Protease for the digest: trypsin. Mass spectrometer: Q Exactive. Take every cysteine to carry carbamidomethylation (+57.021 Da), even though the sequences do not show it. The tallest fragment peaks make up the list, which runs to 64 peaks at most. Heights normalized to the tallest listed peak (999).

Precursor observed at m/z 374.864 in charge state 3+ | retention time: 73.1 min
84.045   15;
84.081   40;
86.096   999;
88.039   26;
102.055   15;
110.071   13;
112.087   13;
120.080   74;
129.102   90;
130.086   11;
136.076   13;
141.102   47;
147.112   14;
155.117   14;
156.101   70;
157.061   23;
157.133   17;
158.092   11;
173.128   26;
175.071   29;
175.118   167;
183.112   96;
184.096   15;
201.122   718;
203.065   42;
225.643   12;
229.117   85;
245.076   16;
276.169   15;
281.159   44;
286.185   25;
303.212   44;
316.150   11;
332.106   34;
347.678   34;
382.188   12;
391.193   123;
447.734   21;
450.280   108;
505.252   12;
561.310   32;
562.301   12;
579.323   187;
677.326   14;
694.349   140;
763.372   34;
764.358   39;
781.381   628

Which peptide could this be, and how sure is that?
LDISDEFKR [very strong]

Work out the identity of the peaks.
84.05 (Imm-E-H2O); 84.08 (Imm-K-NH3); 86.10 (Imm-L/I); 88.04 (Imm-D); 102.06 (Imm-E); 112.09 (Imm-R-NH3); 120.08 (Imm-F); 158.09 (y1-NH3); 175.07 (int(SD-CO)); 175.12 (y1); 201.12 (a2); 203.07 (int(SD)); 225.64 (y3^2+); 229.12 (b2); 245.08 (int(DE)); 276.17 (int(FK)); 281.16 (y4-H2O^2+); 286.19 (y2-NH3); 303.21 (y2); 316.15 (int(DIS)); 332.11 (int(SDE)); 347.68 (y5^2+); 382.19 (y6-H2O^2+); 391.19 (y6^2+); 447.73 (y7^2+); 450.28 (y3); 505.25 (y8^2+); 561.31 (y4-H2O); 562.30 (y4-NH3); 579.32 (y4); 677.33 (y5-NH3); 694.35 (y5); 763.37 (y6-H2O); 764.36 (y6-NH3); 781.38 (y6)

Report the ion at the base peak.
At m/z 86.096 the ion is Imm-L/I, which denotes the immonium ion of leucine or isoleucine.

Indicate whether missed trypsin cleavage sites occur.
1, located after K8.

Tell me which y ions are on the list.
y1, y2, y3, y4, y5, y6, y7 and y8.

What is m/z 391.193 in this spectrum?
The signal at m/z 391.193 corresponds to y6^2+, namely the last 6 residues (SDEFKR), charge 2+.